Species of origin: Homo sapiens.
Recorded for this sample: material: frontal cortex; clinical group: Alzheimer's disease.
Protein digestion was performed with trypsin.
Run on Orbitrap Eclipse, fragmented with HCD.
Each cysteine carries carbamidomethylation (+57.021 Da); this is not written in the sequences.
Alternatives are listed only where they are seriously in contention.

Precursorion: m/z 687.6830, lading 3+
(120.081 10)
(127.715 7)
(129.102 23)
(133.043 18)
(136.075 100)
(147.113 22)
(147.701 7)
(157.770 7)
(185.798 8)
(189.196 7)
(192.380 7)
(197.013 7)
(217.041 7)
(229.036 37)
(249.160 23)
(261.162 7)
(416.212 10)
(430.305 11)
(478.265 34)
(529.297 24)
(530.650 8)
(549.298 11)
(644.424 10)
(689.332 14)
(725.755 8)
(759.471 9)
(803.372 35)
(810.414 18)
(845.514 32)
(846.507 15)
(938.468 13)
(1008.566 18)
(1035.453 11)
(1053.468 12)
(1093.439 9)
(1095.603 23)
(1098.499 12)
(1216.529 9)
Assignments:
ion	m/z
y1-H2O	129.102
imm(C(cam))	133.043
imm(Y)	136.075
y1	147.113
b4	416.212
y4	430.305
b5	529.297
y6	644.424
b6	689.332
b7	803.372
y8	845.514
y16^2+	938.468
y9	1008.566
b9-H2O	1035.453
b9	1053.468
y10	1095.603
b10	1216.529
Matches:
* KGTEICNYSYSNTILAVK, secure
PTMs: only the fixed ones; Chemical formula: C90H145N23O30S; Calculated mass: 2060.0248 Da; Explained intensity: 60%; Bonds covered: 11 of 17; From protein: WD repeat domain phosphoinositide-interacting protein 2 (WIPI2, Q9Y4P8); Species: Homo sapiens; Residues the ladder does not order: K1-G2, T3-E4, S11-N12, T13-I14, L15-V17